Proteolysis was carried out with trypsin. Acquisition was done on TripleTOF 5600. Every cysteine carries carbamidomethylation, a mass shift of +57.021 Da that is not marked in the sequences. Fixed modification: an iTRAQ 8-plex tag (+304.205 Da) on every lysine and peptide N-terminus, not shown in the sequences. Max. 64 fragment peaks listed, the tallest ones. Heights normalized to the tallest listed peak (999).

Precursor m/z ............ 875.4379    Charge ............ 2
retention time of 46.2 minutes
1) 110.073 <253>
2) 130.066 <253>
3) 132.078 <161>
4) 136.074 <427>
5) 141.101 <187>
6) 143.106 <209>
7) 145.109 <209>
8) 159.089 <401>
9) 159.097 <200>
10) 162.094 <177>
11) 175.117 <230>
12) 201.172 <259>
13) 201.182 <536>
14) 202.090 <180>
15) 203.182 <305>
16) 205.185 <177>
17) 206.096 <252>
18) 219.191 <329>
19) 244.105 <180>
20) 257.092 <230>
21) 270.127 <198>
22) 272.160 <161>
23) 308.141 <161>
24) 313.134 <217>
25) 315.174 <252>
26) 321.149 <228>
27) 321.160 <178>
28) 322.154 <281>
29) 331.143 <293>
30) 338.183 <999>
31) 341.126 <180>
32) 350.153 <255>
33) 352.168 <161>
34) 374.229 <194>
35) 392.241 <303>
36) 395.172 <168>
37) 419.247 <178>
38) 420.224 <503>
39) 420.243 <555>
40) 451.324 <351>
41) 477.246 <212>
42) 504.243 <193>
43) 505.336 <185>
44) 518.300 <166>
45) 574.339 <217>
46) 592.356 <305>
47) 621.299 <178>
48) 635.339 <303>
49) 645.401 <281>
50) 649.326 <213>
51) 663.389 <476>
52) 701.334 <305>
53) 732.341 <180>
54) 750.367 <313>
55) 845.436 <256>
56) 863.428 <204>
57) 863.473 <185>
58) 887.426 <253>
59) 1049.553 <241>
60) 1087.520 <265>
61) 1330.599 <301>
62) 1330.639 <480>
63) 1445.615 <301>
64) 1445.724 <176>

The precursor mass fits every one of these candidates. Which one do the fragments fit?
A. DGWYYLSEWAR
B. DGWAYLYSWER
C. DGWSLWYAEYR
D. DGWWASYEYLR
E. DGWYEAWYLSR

Best fit: C
Matched fragment ions of the b and y series: 4 for A, 4 for B, 9 for C, 4 for D and 4 for E.

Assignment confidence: 99%
Fragment annotation: 136.07 = Imm-Y, 159.09 = Imm-W, 175.12 = y1, 313.13 = internal GWS-H2O, 321.16 = y2-NH3, 331.14 = internal GWS, 338.18 = y2, 392.24 = a1, 420.24 = b1, 635.34 = a3, 701.33 = y5, 750.37 = b4, 845.44 = b5-H2O, 863.47 = b5, 887.43 = y6, 1049.55 = b6, 1087.52 = y8, 1330.64 = y10